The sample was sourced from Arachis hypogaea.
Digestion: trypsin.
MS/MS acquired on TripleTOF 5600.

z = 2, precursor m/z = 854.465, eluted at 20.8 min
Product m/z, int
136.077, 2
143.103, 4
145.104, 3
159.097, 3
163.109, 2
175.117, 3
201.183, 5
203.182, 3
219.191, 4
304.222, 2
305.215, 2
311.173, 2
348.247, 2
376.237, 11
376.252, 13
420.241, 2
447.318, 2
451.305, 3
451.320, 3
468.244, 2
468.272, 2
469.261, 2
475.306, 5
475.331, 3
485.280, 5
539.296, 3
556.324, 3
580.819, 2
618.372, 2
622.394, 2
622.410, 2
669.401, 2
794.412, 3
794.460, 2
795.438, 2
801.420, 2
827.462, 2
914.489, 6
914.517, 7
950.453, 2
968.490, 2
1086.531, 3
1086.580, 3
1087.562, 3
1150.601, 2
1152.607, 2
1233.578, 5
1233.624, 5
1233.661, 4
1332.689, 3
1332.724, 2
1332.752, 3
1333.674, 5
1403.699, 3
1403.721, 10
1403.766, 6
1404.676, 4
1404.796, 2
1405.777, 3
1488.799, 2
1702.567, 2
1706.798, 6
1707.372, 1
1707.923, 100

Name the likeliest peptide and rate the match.
* (+304.21)-AVFGDSSALAPGGVR (prob. 0.99)

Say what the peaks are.
175.117 = y1; 305.215 = tag ion; 376.252 = b1; 447.318 = a2; 485.280 = y5; 539.296 = y6-17; 556.324 = y6; 622.394 = b3; 669.401 = y7; 827.462 = y9; 914.517 = y10; 968.490 = b7; 1152.607 = b9; 1233.624 = y13; 1332.689 = y14; 1707.923 = prec

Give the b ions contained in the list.
b1, b3, b7 and b9.

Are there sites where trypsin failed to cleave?
Zero.